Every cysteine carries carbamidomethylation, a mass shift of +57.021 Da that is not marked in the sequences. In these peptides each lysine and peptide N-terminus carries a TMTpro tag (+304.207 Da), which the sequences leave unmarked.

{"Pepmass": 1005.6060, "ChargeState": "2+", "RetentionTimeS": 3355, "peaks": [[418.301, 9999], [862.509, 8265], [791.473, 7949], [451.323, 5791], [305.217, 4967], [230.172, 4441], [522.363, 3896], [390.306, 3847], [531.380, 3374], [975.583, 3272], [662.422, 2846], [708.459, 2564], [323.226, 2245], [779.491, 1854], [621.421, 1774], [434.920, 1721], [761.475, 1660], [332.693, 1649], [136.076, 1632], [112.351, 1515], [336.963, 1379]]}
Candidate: IIMEAIQQASVAK, very high
Modified residues: only the fixed ones
Molecular formula: C77[13C]14H158N18[15N]4O25S
Calculated monoisotopic mass: 2009.1840 Da
Bonds covered: 11 of 12
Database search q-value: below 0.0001
Protein's organism: Mus musculus
Order taken from the database: none
Interpreted peaks: 305.22: intact tag | 390.31: a(1) | 418.30: b(1) | 451.32: y(1) | 522.36: y(2) | 531.38: b(2) | 621.42: y(3) | 662.42: b(3) | 708.46: y(4) | 761.48: y(5)-H2O | 779.49: y(5) | 791.47: b(4) | 862.51: b(5) | 975.58: b(6)

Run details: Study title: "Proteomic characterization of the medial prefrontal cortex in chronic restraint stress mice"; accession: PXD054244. The material is from Mus musculus. Experimental condition: material: medial prefrontal cortex. The peptides result from digestion with trypsin. Instrument for these spectra: Orbitrap Fusion Lumos.